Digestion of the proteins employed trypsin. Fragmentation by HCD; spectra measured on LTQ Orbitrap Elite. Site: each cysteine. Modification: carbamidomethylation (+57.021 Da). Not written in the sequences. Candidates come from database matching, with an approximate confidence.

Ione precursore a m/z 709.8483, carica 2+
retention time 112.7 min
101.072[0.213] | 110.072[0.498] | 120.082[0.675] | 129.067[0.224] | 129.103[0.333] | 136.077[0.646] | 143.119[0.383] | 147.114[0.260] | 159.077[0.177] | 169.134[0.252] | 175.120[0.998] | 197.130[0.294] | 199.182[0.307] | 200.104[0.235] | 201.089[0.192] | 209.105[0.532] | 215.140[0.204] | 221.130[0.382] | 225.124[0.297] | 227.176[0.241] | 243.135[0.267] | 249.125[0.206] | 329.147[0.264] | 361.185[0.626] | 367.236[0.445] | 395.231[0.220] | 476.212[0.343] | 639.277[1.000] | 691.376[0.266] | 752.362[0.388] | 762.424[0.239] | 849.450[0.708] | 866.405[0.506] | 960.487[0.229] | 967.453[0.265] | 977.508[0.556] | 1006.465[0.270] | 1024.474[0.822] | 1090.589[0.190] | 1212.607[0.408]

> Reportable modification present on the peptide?
Yes, cyclisation to pyroglutamate on the N-terminus.

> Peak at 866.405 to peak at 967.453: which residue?
Here the gap is 101.048, a match for threonine (T) with its residue mass of 101.048.

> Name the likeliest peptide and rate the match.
{"[Gln->pyro-Glu]-QLGLGTNIYDADR": "90%"}

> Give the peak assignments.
[(175.120, "y1"), (361.185, "y3"), (476.212, "y4"), (639.277, "y5"), (752.362, "y6"), (866.405, "y7"), (967.453, "y8"), (1024.474, "y9"), (225.124, "b2"), (395.231, "b4"), (1006.465, "y9-18"), (762.424, "b8-18"), (197.130, "a2"), (367.236, "a4"), (159.077, "int(GT)"), (101.072, "imm Q"), (136.077, "imm Y")]

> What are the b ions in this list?
b2 and b4.

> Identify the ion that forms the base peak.
The peak at m/z 639.277 is y5: the last 5 residues (YDADR), charge 1+.